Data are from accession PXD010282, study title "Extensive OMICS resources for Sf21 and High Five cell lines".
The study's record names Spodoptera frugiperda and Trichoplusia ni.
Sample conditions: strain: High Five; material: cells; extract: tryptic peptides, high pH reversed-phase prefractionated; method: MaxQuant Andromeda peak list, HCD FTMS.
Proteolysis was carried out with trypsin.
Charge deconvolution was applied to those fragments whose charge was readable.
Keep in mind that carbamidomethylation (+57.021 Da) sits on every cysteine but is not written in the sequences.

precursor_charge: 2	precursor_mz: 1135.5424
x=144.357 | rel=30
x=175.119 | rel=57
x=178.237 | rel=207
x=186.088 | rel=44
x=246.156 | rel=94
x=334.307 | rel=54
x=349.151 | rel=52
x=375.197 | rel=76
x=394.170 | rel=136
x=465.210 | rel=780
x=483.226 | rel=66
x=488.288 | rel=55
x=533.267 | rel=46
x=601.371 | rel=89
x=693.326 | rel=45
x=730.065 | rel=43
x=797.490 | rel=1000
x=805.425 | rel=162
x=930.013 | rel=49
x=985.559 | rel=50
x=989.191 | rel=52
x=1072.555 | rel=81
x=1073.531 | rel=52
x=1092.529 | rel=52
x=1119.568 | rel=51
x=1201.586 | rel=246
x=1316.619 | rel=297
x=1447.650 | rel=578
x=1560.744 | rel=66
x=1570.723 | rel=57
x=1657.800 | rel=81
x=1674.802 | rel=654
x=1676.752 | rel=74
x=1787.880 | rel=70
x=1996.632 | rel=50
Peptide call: EPANALNLMDECDPVLLEAR - 0.99
Molecular formula: C95H156N26O34S2; Monoisotopic mass: 2269.0719 Da; Share of listed intensity explained: 82%; Cleavages seen: 13 of 19; Protein match: Cell division cycle protein 16 homolog (LOC113493433, A0A7E5VG12); Residues whose order the peaks leave open: E1-A5, C12-D13, P14-V15
Ions assigned: y1 (175.119); y2 (246.156); y3 (375.197); y4 (488.288); y5 (601.371); y7 (797.490); y9 (1072.555); y10 (1201.586); y11 (1316.619); y12 (1447.650); y13 (1560.744); y14 (1674.802); y15 (1787.880); b5 (483.226); b4-H2O (394.170); b5-H2O (465.210); b7-NH3 (693.326); b8-H2O (805.425); int(AN) (186.088)